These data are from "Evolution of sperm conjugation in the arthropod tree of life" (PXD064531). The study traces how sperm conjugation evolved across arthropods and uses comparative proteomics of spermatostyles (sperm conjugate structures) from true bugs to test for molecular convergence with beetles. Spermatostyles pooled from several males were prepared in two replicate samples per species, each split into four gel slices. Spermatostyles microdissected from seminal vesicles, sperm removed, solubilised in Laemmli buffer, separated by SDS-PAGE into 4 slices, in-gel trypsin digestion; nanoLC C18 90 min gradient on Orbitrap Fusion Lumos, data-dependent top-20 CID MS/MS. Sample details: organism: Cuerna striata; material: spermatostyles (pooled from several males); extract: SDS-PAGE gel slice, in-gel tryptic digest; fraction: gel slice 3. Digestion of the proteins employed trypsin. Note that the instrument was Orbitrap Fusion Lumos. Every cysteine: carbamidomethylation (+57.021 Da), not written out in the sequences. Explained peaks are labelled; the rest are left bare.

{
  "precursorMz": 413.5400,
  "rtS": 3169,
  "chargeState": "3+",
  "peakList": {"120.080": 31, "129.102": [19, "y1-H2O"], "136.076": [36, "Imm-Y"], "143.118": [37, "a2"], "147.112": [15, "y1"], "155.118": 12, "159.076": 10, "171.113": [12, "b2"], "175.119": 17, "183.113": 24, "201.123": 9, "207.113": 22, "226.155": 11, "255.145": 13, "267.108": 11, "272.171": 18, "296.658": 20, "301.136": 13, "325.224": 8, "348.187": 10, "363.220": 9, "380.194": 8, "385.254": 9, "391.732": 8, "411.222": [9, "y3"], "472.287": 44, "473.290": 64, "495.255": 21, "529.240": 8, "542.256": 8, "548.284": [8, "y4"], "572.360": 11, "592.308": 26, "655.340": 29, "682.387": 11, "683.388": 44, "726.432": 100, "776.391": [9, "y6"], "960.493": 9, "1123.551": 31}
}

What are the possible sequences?
LGEYDIHYTK
Reliability: confident

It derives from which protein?
Peptidase S1 domain-containing protein (g.17838, A0A1B6EU59, Cuerna arida), residues 245 to 254.

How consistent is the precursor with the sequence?
Taking 413.5399 as the calculated m/z, the error equals +0.2 ppm.

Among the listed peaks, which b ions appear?
b2.